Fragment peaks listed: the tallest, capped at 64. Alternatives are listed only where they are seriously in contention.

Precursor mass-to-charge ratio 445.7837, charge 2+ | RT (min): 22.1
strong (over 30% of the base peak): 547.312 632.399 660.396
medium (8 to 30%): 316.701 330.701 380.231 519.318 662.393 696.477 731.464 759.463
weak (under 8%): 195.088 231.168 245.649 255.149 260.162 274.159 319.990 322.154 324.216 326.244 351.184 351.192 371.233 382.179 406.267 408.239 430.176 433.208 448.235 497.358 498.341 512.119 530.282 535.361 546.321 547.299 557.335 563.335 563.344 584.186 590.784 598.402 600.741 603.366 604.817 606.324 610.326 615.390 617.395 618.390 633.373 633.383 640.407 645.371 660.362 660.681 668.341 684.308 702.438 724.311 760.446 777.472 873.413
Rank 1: GHRPVLVL
Confidence: very strong
Other possibilities: nothing close
Chemical formula: C41H71N13O9; Calculated mass: 889.5498 Da; Error: +3.5 ppm; Share of listed intensity explained: 64%; Cleavages seen: 5 of 7; Order taken from the database: G1-H2, P4-V5
Labelled peaks: 195.09 [b2]; 231.17 [y2]; 274.16 [b5++]; 326.24 [y3-H2O]; 330.70 [b6++]; 351.19 [b3]; 371.23 [b7-H2O++]; 380.23 [b7++]; 519.32 [a5]; 530.28 [b5-NH3]; 547.31 [b5]; 632.40 [a6]; 660.40 [b6]; 696.48 [y6]; 731.46 [a7]; 759.46 [b7]

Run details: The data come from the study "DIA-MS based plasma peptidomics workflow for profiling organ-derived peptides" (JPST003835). The analysed material came from Mus musculus. Endogenous peptide extraction from mouse plasma (6 µL equivalent) and organs (400 µg equivalent); timsTOF HT LC-MS with DDA and DIA acquisition; some liver DDA runs compare precursor charge ranges 1-5 and 2-5. Sample conditions: material: liver; extract: endogenous peptide extract. No protease was used to prepare these peptides. Analysis was carried out on timsTOF HT.